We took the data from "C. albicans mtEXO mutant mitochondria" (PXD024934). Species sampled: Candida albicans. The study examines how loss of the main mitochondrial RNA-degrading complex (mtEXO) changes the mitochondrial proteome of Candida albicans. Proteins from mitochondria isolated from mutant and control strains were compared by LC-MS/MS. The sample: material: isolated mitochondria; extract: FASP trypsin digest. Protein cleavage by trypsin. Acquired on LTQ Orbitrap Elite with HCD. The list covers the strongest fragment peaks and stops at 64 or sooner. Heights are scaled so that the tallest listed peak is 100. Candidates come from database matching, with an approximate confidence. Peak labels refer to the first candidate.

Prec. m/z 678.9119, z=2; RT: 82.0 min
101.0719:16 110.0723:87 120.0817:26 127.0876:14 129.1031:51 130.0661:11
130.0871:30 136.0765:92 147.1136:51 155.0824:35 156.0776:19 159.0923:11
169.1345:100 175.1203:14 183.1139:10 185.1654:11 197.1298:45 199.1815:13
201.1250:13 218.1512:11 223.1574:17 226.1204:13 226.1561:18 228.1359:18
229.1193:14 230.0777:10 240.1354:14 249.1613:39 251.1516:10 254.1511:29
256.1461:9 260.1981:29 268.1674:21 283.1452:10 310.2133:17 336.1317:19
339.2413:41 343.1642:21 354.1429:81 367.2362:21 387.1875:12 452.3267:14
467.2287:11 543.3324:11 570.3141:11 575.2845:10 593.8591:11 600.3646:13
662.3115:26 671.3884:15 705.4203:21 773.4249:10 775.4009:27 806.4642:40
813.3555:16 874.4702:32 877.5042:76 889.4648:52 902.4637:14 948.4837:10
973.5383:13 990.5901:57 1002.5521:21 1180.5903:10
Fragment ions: y1-18 129.1031 | y1-17 130.0871 | y1 147.1136 | GPV internal 254.1511 | y2 260.1981 | b3 268.1674 | PVL internal 310.2133 | a4 339.2413 | b4 367.2362 | y12(2+) 593.8591 | y7 705.4203 | y8 806.4642 | y9 877.5042 | y10 990.5901
First choice: LGPVLATGSTTVLK (confidence 99%)
Mods: none
Calculated mass: 1355.8024 Da
Error: +5.0 ppm
Matched intensity: 30%
Protein match: Aldehyde dehydrogenase (NAD(P)(+)) (ALD5, A0A1D8PGT5)
Residues: 179-192
Taxon: Candida albicans
Residues the ladder does not order: L1-G2, G8-V12